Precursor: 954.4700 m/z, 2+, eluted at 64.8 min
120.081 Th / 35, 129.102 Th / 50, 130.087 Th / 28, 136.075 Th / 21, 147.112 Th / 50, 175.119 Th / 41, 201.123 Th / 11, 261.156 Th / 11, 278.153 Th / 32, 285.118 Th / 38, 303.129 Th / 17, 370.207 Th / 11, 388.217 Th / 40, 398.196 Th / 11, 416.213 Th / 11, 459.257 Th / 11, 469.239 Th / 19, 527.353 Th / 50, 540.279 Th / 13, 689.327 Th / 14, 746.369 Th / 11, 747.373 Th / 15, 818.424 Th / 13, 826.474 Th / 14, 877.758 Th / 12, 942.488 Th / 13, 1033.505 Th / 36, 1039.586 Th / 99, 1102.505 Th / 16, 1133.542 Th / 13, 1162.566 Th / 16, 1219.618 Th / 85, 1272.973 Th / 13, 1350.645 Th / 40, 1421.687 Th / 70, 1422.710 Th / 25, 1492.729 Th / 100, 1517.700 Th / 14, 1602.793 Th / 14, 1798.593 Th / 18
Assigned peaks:
mz,ion
129.102,y1-H2O
130.087,y1-NH3
147.112,y1
278.153,y2
285.118,b4-H2O
303.129,b4
388.217,a5
416.213,b5
469.239,b6-H2O
540.279,b7-H2O
689.327,b8
746.369,y6
1033.505,y8
1162.566,b12
1219.618,y10
1350.645,y11
1421.687,y12
1492.729,y13
1517.700,b15
Candidates, best first:
1. SGTGIAAMSVMRPEQ[Deamidated]IMK (near certain, 99%)
Mods: deamidation on Q15
Calculated monoisotopic mass: 1906.9315 Da
Intensity explained: 59%
Backbone bonds with an ion: 10 of 17
From protein: V-type proton ATPase 16 kDa proteolipid subunit c (ATP6V0C, P27449)
Position in protein: 37-54
Organism: Homo sapiens
Precursor neutral mass: 1906.925 Da

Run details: The specimen is from Homo sapiens. HEK293 protein digest; peptides focused on 7 cm IPG strips (pH 3-10 linear or other gradients), strips cut into pieces, peptides eluted and analysed by LC-MS/MS on a Q Exactive. Experimental condition: run type: fraction series; strain: HEK293; material: cells; dose: 1 mg peptide; fraction: 06. Digest: trypsin. Fragment ions were generated by HCD.